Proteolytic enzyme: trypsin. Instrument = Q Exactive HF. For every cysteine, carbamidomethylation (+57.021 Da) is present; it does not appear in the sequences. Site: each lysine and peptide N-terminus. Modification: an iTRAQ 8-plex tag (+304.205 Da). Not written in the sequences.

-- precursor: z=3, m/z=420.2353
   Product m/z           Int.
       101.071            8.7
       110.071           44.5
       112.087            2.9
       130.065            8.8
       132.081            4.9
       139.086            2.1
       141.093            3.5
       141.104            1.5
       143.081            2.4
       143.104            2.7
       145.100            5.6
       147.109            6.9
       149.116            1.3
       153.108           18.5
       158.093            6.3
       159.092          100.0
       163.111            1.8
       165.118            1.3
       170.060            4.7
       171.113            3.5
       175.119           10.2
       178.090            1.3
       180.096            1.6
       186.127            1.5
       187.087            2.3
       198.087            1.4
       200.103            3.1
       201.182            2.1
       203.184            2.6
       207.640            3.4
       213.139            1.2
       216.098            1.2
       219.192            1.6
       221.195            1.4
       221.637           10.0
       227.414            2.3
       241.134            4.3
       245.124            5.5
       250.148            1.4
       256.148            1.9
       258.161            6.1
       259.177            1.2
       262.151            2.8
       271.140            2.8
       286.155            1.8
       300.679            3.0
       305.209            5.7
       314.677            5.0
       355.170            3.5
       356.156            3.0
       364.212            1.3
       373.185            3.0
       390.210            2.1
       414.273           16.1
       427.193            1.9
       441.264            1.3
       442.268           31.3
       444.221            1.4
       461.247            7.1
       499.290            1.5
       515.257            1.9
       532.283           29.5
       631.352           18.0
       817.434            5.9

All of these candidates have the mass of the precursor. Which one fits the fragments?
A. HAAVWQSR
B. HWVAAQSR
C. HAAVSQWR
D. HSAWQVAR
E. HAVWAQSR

It is B, HWVAAQSR. The counts of b and y ions that match are 6 for A, 11 for B, 4 for C, 5 for D and 7 for E.

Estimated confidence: 0.99
Peak assignments: 101.071 (immonium Q), 110.071 (immonium H), 112.087 (immonium R-NH3), 143.081 (int(AA)), 158.093 (y1-NH3), 159.092 (immonium W), 171.113 (int(VA)), 175.119 (y1), 198.087 (int(QS-H2O)), 200.103 (int(AQ)), 216.098 (int(QS)), 221.637 (b1^2), 245.124 (y2-NH3), 258.161 (int(WV-CO)), 262.151 (y2), 271.140 (int(AAQ)), 286.155 (int(WV)), 314.677 (b2^2), 364.212 (b3^2), 373.185 (y3-NH3), 390.210 (y3), 414.273 (a1), 442.268 (b1), 444.221 (y4-NH3), 461.247 (y4), 515.257 (y5-NH3), 532.283 (y5), 631.352 (y6), 817.434 (y7)